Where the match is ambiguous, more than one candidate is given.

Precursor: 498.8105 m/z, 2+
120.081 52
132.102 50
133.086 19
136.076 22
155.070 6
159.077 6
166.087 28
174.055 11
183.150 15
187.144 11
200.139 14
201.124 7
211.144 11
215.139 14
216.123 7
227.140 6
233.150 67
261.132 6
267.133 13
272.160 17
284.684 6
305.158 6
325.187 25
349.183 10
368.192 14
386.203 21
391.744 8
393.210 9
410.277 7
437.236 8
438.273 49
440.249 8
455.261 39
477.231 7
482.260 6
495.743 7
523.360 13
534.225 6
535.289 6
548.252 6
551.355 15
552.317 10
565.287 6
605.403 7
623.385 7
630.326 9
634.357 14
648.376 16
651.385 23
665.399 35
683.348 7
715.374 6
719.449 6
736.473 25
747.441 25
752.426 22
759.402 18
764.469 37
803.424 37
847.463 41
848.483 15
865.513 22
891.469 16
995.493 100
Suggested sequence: LPINIGGVTL
Est. probability: 70%
Also possible: NPINIVLTI (25%)
Peaks accounted for for the first candidate: 132.102 [y1]; 233.150 [y2]; 211.144 [b2]; 438.273 [b4]; 551.355 [b5]; 665.399 [b7]; 764.469 [b8]; 865.513 [b9]; 215.139 [y2-H2O]; 648.376 [b7-NH3]; 747.441 [b8-NH3]; 848.483 [b9-NH3]; 183.150 [a2]; 410.277 [a4]; 523.360 [a5]; 736.473 [a8]; 325.187 [int(PIN)]; 552.317 [int(PINIGG)]

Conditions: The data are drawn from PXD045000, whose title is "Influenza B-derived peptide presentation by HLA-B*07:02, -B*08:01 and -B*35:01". Taxon: Homo sapiens. Sample details: strain: C1R.B*35:01; material: B-lymphoblastoid cells; genotype: transfected with HLA-B*35:01; treatment: uninfected; extract: HLA class I peptides immunopurified with W6/32 antibody; fraction: pool 7. Undigested sample; no protease applied. Spectrometer: Q Exactive.